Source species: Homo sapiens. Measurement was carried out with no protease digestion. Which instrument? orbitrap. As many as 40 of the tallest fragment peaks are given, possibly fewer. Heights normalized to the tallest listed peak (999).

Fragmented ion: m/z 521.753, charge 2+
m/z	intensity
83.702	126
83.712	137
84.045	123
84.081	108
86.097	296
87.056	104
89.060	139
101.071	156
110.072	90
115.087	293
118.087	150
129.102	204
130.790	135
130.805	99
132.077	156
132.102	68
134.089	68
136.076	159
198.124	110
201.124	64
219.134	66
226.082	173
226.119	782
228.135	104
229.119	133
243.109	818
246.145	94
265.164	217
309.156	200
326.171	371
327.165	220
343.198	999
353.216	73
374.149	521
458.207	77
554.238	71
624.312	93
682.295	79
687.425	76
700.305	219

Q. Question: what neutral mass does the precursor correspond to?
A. Computed: 1041.491 Da. Method: (m/z − 1.00728) × 2.

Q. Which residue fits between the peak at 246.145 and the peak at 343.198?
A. The separation is 97.053, consistent with proline (P) at residue mass 97.053.

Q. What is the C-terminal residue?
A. Valine, V.

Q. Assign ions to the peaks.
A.
- 84.045: imm(Q-NH3)
- 87.056: a1
- 101.071: imm(Q)
- 118.087: y1
- 198.124: int QP-CO
- 226.082: b2-NH3
- 226.119: int QP
- 228.135: y2-H2O
- 229.119: y2-NH3
- 243.109: b2
- 246.145: y2
- 309.156: int PTQ-H2O
- 326.171: y3-NH3
- 327.165: int PTQ
- 343.198: y3
- 374.149: b3
- 458.207: int QMPT
- 554.238: b5-H2O
- 682.295: b6-H2O
- 700.305: b6

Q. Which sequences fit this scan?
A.
1. NQMPTQPQV | 0.99

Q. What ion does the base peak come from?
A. The peak at m/z 343.198 belongs to y3, i.e. the last 3 residues (PQV), charge 1+.

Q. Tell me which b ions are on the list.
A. b2, b3 and b6.

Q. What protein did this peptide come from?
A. Histone acetyltransferase p300 (EP300, Q09472), residues 478 to 486.

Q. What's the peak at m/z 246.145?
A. m/z 246.145 represents y2, namely the last 2 residues (QV), charge 1+.